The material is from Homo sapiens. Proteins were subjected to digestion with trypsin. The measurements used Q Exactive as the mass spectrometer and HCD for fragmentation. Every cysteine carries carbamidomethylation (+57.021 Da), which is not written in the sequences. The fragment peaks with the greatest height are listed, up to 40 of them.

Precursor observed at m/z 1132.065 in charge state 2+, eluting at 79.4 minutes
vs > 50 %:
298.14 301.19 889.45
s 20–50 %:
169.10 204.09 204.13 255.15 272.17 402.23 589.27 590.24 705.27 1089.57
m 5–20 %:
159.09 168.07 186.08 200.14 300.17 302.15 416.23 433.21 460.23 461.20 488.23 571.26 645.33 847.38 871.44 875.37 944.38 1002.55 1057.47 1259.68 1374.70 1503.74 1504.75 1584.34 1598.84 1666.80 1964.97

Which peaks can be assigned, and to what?
204.13: y2, 301.19: y3, 402.23: y4, 645.33: y6, 889.45: y8, 1002.55: y9, 1089.57: y10, 1259.68: y12, 1374.70: y13, 1503.74: y14, 1666.80: y15, 300.17: b2, 871.44: y8-H2O, 272.17: a2, 169.10: int. PA, 298.14: int. PAE, 302.15: int. PFG, 461.20: int. PAEY, 488.23: int. PFGW, 589.27: int. PFGWT, 590.24: int. PAEYE, 705.27: int. PAEYED, 159.09: imm(W), 1504.75: y14 isotope

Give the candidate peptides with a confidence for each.
WLPAEYEDGLSLPFGWTPGK
Est. probability: 0.90
Also possible: none close

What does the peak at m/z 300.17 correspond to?
Identity of m/z 300.17: b2 - the first 2 residues (WL), charge 1+.

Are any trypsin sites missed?
Zero.

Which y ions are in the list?
y2, y3, y4, y6, y8, y9, y10, y12, y13, y14 and y15.

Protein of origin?
Lactoperoxidase (LPO, P22079), residues 163 to 182.